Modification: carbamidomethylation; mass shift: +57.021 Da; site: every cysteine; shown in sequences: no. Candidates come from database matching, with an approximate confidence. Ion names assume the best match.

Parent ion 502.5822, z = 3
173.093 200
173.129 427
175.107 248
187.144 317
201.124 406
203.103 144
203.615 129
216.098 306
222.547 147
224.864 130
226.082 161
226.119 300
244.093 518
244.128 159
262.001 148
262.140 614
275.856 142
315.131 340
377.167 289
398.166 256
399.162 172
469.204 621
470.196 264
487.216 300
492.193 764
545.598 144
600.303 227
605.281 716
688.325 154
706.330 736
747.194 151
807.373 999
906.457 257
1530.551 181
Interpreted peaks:
262.140 → y2 +DK
377.167 → y3 +D
492.193 → y4 +D
605.281 → y5 +I
706.330 → y6 +T
807.373 → y7 +T
906.457 → y8 +V
244.093 → b2 +NE
315.131 → b3 +A
487.216 → b5 +TA
600.303 → b6 +I
244.128 → y2-H2O
688.325 → y6-H2O
226.082 → b2-H2O
398.166 → b4-H2O
469.204 → b5-H2O
470.196 → b5-NH3
216.098 → a2
173.093 → AT internal
173.129 → VT-CO internal
175.107 → TT-CO internal
201.124 → VT internal
203.103 → TT internal
Top candidate: NEATAIVTTIDDDK, almost certain
Formula: C62H104N16O27
Precursor error: -0.6 ppm
Share of listed intensity explained: 82%
Bonds covered: 10 of 13
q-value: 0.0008
From protein: Uncharacterized protein (RvY_00942-1, A0A1D1UEJ7)
Position in protein: 35-48
Protein's organism: Ramazzottius varieornatus
Precursor neutral mass: 1504.725 Da

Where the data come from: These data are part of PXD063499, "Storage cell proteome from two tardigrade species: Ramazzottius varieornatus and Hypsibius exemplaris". The study covers Ramazzottius varieornatus and Hypsibius exemplaris. Storage cells from 100 starved adults per replicate isolated in HBSS, filtered (35 µm), processed with iST kit (lysis, trypsin digestion); nanoLC C18 120 min gradient, Orbitrap Exploris 480 with FAIMS (CV -45/-60), DDA HCD. Conditions of this sample: material: storage cells; treatment: starved 48 h. Enzyme used for proteolysis: trypsin. Peptides were fragmented with HCD and the spectra were recorded on Orbitrap Exploris 480.